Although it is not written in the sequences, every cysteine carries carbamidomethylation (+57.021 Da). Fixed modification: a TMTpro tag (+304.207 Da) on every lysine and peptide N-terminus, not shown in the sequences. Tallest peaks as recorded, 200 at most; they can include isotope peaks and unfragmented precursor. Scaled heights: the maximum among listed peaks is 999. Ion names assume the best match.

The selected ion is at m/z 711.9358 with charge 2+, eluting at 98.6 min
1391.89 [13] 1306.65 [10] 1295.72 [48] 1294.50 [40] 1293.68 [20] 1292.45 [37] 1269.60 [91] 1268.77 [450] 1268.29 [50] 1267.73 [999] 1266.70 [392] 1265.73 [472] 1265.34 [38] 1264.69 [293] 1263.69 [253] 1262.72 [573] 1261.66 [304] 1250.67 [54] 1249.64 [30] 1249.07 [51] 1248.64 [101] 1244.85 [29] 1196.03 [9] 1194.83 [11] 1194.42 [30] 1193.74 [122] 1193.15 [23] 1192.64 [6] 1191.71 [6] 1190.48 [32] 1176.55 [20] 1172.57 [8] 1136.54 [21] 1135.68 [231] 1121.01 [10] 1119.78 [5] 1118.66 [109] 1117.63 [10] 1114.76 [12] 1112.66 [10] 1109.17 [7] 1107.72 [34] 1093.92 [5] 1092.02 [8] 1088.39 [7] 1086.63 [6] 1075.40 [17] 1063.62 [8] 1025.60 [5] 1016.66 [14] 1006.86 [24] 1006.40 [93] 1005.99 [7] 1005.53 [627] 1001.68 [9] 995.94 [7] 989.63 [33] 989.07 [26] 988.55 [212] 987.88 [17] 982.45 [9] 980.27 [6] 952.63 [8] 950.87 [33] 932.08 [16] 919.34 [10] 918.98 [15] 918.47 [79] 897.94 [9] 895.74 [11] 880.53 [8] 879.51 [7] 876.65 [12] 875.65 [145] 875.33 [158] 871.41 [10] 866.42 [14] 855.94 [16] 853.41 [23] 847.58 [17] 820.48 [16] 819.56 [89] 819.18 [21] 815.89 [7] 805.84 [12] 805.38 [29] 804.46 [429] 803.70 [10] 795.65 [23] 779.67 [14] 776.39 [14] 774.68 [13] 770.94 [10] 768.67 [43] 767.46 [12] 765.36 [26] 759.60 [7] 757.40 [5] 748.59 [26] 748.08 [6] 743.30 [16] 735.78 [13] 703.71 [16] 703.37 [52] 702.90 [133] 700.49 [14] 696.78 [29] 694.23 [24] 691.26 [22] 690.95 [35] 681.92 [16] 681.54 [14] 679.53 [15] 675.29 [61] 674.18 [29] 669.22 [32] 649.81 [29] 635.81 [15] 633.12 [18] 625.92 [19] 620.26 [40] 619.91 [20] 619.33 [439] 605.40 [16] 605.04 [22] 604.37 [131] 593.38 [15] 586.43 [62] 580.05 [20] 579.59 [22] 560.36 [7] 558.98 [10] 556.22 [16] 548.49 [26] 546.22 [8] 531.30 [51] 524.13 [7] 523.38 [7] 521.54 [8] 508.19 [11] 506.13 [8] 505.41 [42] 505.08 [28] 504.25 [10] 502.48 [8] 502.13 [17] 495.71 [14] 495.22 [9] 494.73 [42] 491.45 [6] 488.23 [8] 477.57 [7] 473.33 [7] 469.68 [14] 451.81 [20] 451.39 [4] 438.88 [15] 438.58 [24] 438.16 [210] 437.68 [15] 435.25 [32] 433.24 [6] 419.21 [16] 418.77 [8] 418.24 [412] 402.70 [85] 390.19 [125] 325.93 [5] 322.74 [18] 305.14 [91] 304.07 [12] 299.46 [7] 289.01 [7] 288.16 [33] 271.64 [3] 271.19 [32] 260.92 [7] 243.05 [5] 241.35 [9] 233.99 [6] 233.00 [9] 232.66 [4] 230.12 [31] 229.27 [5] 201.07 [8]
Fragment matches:
288.16 y2 +LR
435.25 y3 +F
619.33 y5 +AL
819.56 y7 +AE
918.47 y8 +V
1005.53 y9 +S
418.24 b1 +L
505.41 b2 +S
604.37 b3 +V
675.29 b4 +A
804.46 b5 +E
875.33 b6 +A
988.55 b7 +L
1135.68 b8 +F
1248.64 b9 +L
271.19 y2-17
531.30 y4-17
586.43 b3-18
390.19 a1
702.90 prec-18^2+
805.38 b5 isotope
820.48 y7 isotope
1136.54 b8 isotope
Best candidate: LSVAEALFLR (confident)
Modifications: only the fixed ones
Molecular formula: C60[13C]7H112N14[15N]2O17
Monoisotopic mass: 1421.8567 Da
Error: +0.3 ppm
Share of listed intensity explained: 33%
Cleavages seen: 9 of 9
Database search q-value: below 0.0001
From protein: Catalyzes the cleavage of p-aminobenzoyl-glutamate to p-aminobenzoate and glutamate, subunit A (KY5_0868, A0A291Q315)
Position in protein: 437-446
Taxon: Streptomyces formicae
Measured neutral mass: 1421.857 Da
Residues the ladder does not order: none

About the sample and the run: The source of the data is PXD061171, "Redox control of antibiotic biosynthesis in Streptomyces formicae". Organism(s): Streptomyces formicae. Conditions of this sample: material: whole-cell biomass; medium: SFM agar; time: 5 days growth. Digestion enzyme: trypsin. Mass spectrometer Orbitrap Eclipse, fragmentation CID. MS2 resolution: low (0.5 m/z tolerance).